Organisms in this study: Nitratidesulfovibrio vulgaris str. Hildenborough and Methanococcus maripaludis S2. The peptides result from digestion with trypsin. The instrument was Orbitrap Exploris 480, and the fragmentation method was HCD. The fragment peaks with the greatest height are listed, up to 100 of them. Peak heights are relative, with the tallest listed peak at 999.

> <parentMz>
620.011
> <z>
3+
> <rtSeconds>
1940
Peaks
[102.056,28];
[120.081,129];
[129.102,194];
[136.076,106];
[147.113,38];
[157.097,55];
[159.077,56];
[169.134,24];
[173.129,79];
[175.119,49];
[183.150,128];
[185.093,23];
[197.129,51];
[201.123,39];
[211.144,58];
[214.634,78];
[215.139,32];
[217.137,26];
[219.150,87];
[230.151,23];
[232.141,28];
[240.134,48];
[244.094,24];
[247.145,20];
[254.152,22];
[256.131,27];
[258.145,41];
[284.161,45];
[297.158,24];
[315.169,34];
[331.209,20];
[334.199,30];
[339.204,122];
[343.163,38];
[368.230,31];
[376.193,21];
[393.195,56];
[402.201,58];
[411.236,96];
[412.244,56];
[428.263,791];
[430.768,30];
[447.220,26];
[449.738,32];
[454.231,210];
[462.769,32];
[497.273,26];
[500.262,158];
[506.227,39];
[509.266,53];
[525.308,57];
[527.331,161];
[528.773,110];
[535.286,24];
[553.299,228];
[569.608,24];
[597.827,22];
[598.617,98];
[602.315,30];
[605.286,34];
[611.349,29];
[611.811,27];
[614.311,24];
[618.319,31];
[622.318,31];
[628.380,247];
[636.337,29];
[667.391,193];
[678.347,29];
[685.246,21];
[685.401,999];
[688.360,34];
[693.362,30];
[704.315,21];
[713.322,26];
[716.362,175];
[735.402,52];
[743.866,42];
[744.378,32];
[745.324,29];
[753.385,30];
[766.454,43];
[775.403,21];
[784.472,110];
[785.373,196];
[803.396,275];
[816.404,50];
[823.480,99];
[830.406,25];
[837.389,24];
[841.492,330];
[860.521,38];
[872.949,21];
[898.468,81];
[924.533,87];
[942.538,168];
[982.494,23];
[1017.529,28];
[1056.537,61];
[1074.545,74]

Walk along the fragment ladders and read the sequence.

Precursor (3+) at m/z 620.011: neutral mass 1857.011 Da.

The y-ion series, read from the C-terminus, with a start of 19.018 (water plus a proton):
y1 175.119: +156.101 = R
y2 232.141: +57.022 = G
y3 331.209: +99.068 = V
y4 428.263: +97.054 = P
y5 527.331: +99.068 = V
y6 628.380: +101.049 = T
y7 685.401: +57.021 = G
y8 784.472: +99.071 = V
y9 841.492: +57.020 = G
y10 942.538: +101.046 = T
Final y -> MH+: 915.48 = residues not identified by this step

b ions, from the N-terminus, starting at a proton (1.007):
b2 211.144: +210.137 = a mass that would fit L/I + P
b3 339.204: +128.060 = Q
b4 454.231: +115.027 = D
b5 553.299: +99.068 = V
b6 716.362: +163.063 = Y
b7 803.396: +87.034 = S
b9 1017.529: +214.133 = a mass that would fit L/I + T
b10 1074.545: +57.016 = G

Between the cleavages of b 803.396 and y 942.538, by the precursor mass: 113.09 = L/I

Sequence with mass gaps: [210.137]QDVYSLTGVGTVPVGR. L stands for leucine or isoleucine, which have the same mass.

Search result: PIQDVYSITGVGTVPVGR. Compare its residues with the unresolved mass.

The gap of 210.137 is PI, calculated 210.137.
The whole peptide comes to 1857.000 Da, against 1857.011 measured.

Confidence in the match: 0.99
Peaks accounted for:
  685.40 y7
  428.26 y4
  841.49 y9
  803.40 b7
  628.38 y6
  553.30 b5
  454.23 b4
  129.10 int(GV-CO)
  667.39 y7-H2O
  716.36 b6
  942.54 y10
  527.33 y5
  183.15 a2
  339.20 b3
  784.47 y8
  136.08 Imm-Y
  823.48 y9-H2O
  411.24 y4-NH3
  924.53 y10-H2O
  898.47 b8-H2O
  173.13 int(SI-CO)
  214.63 y4^2
  1074.55 b10
  1056.54 b10-H2O
  211.14 b2
  525.31 a5
  159.08 int(TG)
  412.24 y9-H2O^2
  157.10 int(GV)
  197.13 int(VP)
  175.12 y1
  240.13 int(TGV-H2O)
  766.45 y8-H2O
  258.15 int(TGV)
  201.12 int(SI)
  506.23 int(QDVY)
  343.16 int(QDV)
  315.17 int(TGVG)
  215.14 int(IT)
  462.77 y10-H2O^2
  334.20 y7-H2O^2
  611.35 y6-NH3
  232.14 y2
  1017.53 b9
  169.13 int(VP-CO)
  244.09 int(QD)
  535.29 b5-H2O
  254.15 int(PVG)
  775.40 a7
  331.21 y3